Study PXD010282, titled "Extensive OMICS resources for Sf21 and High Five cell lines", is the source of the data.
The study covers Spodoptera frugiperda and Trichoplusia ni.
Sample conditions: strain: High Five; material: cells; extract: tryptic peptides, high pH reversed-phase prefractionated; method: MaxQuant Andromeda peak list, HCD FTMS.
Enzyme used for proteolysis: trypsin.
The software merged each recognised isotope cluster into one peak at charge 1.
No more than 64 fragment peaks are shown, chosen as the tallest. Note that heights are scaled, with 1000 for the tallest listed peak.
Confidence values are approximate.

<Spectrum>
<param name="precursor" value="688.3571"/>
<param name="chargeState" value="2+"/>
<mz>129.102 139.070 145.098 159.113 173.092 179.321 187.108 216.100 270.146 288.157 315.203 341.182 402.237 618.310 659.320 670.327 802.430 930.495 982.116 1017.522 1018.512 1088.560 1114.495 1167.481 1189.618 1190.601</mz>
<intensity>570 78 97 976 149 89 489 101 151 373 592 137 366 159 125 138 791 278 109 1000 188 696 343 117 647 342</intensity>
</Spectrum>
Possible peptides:
  SVTASQLATDSPAK (99%)
Monoisotopic mass: 1374.6991 Da; Explained intensity: 83%; Backbone bonds with an ion: 8 of 13; Observed mass: 1374.700 Da; Order not shown by the fragments: S1-V2, L7-A8, T9-D10, P12-K14
Labelled peaks:
129.102	y1-H2O
145.098	internal TA-CO
159.113	a2
173.092	internal TA
187.108	b2
216.100	internal SQ
270.146	b3-H2O
288.157	b3
315.203	y3
341.182	b4-H2O
402.237	y4
618.310	y6
802.430	y8
930.495	y9
1017.522	y10
1088.560	y11
1189.618	y12